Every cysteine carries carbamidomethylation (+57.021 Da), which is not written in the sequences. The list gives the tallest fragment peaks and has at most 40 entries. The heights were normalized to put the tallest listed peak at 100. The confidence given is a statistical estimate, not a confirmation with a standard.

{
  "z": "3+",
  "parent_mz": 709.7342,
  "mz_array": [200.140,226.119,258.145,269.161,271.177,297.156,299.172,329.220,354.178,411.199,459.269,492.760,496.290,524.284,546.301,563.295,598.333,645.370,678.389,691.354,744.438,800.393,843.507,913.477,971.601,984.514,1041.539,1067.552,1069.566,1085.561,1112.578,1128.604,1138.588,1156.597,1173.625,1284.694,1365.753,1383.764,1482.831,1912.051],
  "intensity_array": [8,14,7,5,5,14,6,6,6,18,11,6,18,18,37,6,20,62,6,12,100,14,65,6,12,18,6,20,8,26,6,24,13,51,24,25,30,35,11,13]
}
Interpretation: SKSERPDLATAKVVVSGGRGL
Confidence: 0.99
Modified residues: none
Elemental formula: C90H159N29O30
Theoretical neutral mass: 2126.1808 Da
Precursor error: +0.0 ppm
Bond coverage: 11 of 20
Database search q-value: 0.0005
Protein match: Probable electron transfer flavoprotein subunit alpha, mitochondrial (F27D4.1, Q93615)
Position in protein: 206-226
Taxon: Caenorhabditis elegans
Residues whose order the peaks leave open: S1-K2, S3-D7, G17-L21
Ion assignments: 459.269 (y5) | 546.301 (y6) | 645.370 (y7) | 744.438 (y8) | 843.507 (y9) | 971.601 (y10) | 1912.051 (y19) | 800.393 (b7) | 913.477 (b8) | 984.514 (b9) | 492.760 (b9^2) | 1085.561 (b10) | 1156.597 (b11) | 1284.694 (b12) | 1383.764 (b13) | 1482.831 (b14) | 1067.552 (b10-H2O) | 1138.588 (b11-H2O) | 1365.753 (b13-H2O) | 1128.604 (a11) | 200.140 (int(AK))

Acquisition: The sample under study is from Caenorhabditis elegans. Sample conditions: strain: syp-4::ha(ie29); gfp::cosa-1(meIs8); genotype: HA-tagged SYP-4, GFP-tagged COSA-1; material: meiotic nuclei from germline; time: young adult (48 hours after L1); medium: peptone-enriched nematode growth medium with E. coli OP50; treatment: bait: anti-HA antibody (SYP-4::HA); extract: anti-HA immunoprecipitation, in-gel digestion. Protease: chymotrypsin.